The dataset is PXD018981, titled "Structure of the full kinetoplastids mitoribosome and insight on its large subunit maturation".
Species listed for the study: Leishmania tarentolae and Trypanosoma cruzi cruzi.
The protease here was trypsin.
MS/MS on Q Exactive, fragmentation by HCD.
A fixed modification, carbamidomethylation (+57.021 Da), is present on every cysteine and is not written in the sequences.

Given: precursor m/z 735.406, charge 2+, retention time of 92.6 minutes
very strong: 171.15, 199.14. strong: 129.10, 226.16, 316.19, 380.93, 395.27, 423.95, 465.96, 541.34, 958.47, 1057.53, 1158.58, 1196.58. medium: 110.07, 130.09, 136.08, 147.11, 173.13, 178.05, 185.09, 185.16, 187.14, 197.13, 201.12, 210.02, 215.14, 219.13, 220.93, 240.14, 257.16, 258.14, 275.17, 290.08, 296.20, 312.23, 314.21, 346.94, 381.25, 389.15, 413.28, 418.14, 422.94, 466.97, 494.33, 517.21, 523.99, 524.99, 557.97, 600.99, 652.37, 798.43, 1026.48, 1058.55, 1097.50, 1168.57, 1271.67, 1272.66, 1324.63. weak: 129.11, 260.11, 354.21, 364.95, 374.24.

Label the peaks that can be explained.
219.13 y2 +SI; 316.19 y3 +P; 541.34 y5 +PK; 958.47 y8 +CEQ; 1057.53 y9 +V; 1158.58 y10 +T; 1271.67 y11 +L; 199.14 b2 +VV; 312.23 b3 +L; 413.28 b4 +T; 201.12 y2-18; 652.37 y6-17; 395.27 b4-18; 494.33 b5-18; 171.15 a2; 185.09 internal PS; 187.14 internal LT-28; 197.13 internal LT-18; 215.14 internal LT; 226.16 internal PK; 260.11 internal VC; 290.08 internal CE; 296.20 internal VLT-18; 314.21 internal VLT; 354.21 internal QPK; 389.15 internal VCE; 418.14 internal CEQ; 517.21 internal VCEQ

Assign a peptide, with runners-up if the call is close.
VVLTVCEQPKPSI
Reliability: 0.99

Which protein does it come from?
Quinone oxidoreductase-like protein (LtaPh_2311500, A0A640KGB7, Leishmania tarentolae), residues 328 to 340.

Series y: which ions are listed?
y2, y3, y5, y8, y9, y10 and y11.

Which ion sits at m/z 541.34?
The signal at m/z 541.34 corresponds to y5, namely the last 5 residues (PKPSI), charge 1+.